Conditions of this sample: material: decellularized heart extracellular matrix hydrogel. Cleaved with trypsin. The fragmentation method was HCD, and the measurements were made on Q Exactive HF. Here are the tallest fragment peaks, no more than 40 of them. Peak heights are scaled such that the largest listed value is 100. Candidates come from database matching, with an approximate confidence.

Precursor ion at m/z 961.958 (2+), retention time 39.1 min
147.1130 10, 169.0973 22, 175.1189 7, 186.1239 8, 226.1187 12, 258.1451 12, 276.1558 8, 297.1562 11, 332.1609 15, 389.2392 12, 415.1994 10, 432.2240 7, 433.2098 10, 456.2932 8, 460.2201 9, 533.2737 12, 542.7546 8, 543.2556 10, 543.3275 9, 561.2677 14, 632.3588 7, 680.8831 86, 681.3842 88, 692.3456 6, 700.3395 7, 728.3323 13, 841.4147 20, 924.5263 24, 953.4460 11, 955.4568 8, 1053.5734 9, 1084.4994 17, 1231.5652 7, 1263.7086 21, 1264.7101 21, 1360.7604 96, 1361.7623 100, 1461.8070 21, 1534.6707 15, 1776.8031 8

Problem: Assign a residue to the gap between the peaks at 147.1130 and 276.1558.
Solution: The residue matching the gap of 129.0428 is glutamate (E), residue mass 129.0426.

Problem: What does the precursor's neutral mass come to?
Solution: It comes to 1921.901 Da, via (m/z − 1.00728) × 2.

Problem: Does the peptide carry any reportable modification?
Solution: Nope.

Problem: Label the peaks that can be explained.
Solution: y1 +K (147.1130); y2 +E (276.1558); y3 +L (389.2392); y6 +SSE (692.3456); b6 (728.3323); b7 +I (841.4147); b8 +N (955.4568); b9 +E (1084.4994); b9²⁺ (542.7546); b10 +F (1231.5652); b13 +SSE (1534.6707); b15 +LE (1776.8031); y2-H2O (258.1451); a6 (700.3395); precursor-NH3²⁺ (953.4460); b9²⁺+i (543.2556)

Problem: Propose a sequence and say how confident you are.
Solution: RDNENVINEFSSELEK [99%]
Probably co-isolated: GAPAYTPPLQGPQVSPLAR, charge 2, m/z 960.52; its peaks: y1 (175.1189); b3 (226.1187); b4 (297.1562); y4 (456.2932); b5 (460.2201); y5 (543.3275); b6 (561.2677); y9 (924.5263)